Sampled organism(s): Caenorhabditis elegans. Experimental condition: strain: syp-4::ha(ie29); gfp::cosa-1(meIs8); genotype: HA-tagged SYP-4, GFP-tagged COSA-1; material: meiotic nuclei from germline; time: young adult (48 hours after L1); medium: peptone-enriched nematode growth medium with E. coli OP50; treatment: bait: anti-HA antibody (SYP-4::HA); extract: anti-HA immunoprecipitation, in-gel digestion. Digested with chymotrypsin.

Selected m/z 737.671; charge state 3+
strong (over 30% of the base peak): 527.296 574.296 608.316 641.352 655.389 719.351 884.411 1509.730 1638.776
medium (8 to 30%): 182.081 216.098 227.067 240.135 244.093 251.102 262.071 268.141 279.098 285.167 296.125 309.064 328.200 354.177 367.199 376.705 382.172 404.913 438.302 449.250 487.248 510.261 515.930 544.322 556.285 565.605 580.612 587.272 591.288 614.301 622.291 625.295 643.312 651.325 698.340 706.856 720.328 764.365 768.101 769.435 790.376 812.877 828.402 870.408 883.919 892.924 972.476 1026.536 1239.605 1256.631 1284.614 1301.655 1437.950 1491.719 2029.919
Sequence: QRIEKNQEEEKDQEMNY
Confidence: secure, 99%
Formula: C90H143N27O36S | Calculated mass: 2209.9910 Da | Share of listed intensity explained: 40% | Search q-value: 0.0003 | Protein match: Vitellogenin-6 (vit-6, P18948) | Protein's organism: Caenorhabditis elegans | Order taken from the database: Q1-R2, I3-E4
Annotated peaks:
b14-NH3(2+)	884.411
b4	527.296
b12-H2O	1509.730
b13-NH3	1638.776
b5	655.389
y1	182.081
y2-NH3	279.098
b13(2+)	828.402
b14(2+)	892.924
b10	1284.614
b6	769.435
b7(2+)	449.250
a10	1256.631
b14-H2O(2+)	883.919
b12(2+)	764.365
b8	1026.536
b16	2029.919
b6-NH3(2+)	376.705
b11-NH3(2+)	698.340
b2	285.167
b5(2+)	328.200
y2	296.125
b11(2+)	706.856
b4-NH3	510.261
b2-NH3	268.141